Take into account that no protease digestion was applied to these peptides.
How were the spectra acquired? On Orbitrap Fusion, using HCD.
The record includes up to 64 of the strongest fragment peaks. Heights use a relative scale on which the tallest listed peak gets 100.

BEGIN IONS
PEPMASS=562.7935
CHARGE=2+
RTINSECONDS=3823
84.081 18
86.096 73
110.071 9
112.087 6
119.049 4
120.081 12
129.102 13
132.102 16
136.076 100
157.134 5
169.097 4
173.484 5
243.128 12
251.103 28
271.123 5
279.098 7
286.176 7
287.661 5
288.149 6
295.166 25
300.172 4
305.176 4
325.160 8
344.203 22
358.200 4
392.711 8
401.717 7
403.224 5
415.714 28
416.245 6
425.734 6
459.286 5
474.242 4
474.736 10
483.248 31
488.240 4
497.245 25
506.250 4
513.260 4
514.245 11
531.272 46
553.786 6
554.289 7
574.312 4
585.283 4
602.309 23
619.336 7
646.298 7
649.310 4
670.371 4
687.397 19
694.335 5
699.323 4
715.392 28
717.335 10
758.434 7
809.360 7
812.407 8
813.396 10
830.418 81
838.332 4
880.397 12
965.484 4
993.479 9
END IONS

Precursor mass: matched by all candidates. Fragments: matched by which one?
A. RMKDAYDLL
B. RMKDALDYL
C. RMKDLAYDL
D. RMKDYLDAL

Answer: B, RMKDALDYL. Matched b and y ions per candidate: 8 for A, 12 for B, 8 for C and 7 for D.

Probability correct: 99%
Peak annotations: 84.081 imm(K-NH3), 86.096 imm(L/I), 112.087 imm(R-NH3), 132.102 y1, 136.076 imm(Y), 251.103 int(DY-CO), 271.123 b2-NH3, 279.098 int(DY), 288.149 b2, 295.166 y2, 358.200 b6++, 415.714 b7++, 416.245 b3, 488.240 b8-H2O++, 497.245 b8++, 513.260 b4-H2O, 514.245 b4-NH3, 531.272 b4, 553.786 parent-H2O++, 554.289 parent-H2O++ iso1, 574.312 a5, 585.283 b5-NH3, 602.309 b5, 687.397 a6, 715.392 b6, 812.407 b7-H2O, 813.396 b7-NH3, 830.418 b7, 965.484 a8, 993.479 b8